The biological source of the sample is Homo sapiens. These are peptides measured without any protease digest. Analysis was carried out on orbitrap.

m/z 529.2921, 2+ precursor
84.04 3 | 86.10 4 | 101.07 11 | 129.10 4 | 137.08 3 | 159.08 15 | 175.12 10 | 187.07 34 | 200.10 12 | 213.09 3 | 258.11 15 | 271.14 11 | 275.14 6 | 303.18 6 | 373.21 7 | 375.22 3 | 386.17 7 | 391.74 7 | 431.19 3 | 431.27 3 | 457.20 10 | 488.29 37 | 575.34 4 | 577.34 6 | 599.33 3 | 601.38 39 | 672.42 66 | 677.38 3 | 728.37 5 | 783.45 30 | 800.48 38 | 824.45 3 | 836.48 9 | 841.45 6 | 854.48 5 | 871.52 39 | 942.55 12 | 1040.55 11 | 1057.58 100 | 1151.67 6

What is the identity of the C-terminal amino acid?
Residue: arginine (R).

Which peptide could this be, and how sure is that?
DAAQALGKQR
Estimated confidence: firm

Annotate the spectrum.
175.12 -> y1; 303.18 -> y2; 431.27 -> y3; 488.29 -> y4; 601.38 -> y5; 672.42 -> y6; 800.48 -> y7; 871.52 -> y8; 942.55 -> y9; 187.07 -> b2; 258.11 -> b3; 386.17 -> b4; 457.20 -> b5; 783.45 -> y7-NH3; 854.48 -> y8-NH3; 159.08 -> a2; 1057.58 -> precursor; 200.10 -> AQ internal; 271.14 -> AAQ internal; 84.04 -> imm Q-NH3; 86.10 -> imm L/I; 101.07 -> imm Q

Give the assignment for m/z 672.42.
Identity of m/z 672.42: y6 - the last 6 residues (ALGKQR), charge 1+.

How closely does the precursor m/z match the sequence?
The calculated value is m/z 529.2911, and the resulting error is +1.9 ppm.

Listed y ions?
y1, y2, y3, y4, y5, y6, y7, y8 and y9.

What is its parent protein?
Selenocysteine lyase (SCLY, Q96I15), residues 233 to 242.